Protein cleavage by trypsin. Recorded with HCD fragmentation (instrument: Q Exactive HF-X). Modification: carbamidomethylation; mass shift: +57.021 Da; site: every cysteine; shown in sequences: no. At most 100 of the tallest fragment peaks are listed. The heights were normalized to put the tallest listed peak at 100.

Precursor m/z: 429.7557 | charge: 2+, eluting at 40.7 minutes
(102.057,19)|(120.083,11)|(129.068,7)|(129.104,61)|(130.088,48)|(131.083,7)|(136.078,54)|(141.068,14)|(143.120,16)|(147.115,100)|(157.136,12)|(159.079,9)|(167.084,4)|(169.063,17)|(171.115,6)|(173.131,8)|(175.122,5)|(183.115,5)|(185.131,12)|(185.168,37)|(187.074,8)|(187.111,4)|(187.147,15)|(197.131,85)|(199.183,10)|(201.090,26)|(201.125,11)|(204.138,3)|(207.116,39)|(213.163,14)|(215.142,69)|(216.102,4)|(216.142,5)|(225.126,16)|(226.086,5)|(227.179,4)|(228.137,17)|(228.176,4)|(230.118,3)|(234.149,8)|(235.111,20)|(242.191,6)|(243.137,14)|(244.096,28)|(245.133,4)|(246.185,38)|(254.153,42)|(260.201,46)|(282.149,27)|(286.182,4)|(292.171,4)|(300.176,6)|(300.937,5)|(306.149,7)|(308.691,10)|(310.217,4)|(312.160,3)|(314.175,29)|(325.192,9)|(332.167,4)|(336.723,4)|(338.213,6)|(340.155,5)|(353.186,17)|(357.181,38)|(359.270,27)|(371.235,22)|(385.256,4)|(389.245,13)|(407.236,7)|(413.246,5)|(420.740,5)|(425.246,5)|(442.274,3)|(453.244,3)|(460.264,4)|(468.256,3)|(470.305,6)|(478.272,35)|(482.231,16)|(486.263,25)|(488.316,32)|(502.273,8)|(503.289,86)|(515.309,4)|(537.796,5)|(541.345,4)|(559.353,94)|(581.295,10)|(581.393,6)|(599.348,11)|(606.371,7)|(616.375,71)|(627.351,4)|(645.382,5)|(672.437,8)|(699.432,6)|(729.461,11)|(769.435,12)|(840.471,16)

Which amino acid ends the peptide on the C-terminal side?
It is lysine (K).

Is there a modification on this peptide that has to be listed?
None to report.

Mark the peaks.
a1 at 102.057, y1-H2O at 129.104, y1-NH3 at 130.088, y1 at 147.115, a2 at 159.079, b2-H2O at 169.063, b2 at 187.074, y2-H2O at 228.176, y2 at 246.185, b3-H2O at 282.149, internal-IAE at 314.175, y6 2+ at 336.723, b4-H2O at 353.186, y3 at 359.270, internal-AEIV at 413.246, y4-H2O at 470.305, b5-H2O at 482.231, y4 at 488.316, y5-H2O at 541.345, y5 at 559.353, y6 at 672.437, y7 at 729.461

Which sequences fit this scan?
EGIAEIVK [high, 99%]
Probable second peptide in the scan: VLAYAYKPFSK, 3+, precursor 429.58. Ions: b2 at 213.163, y2 at 234.149, y4 at 478.272, y5 at 606.371, y6 at 769.435, y7 at 840.471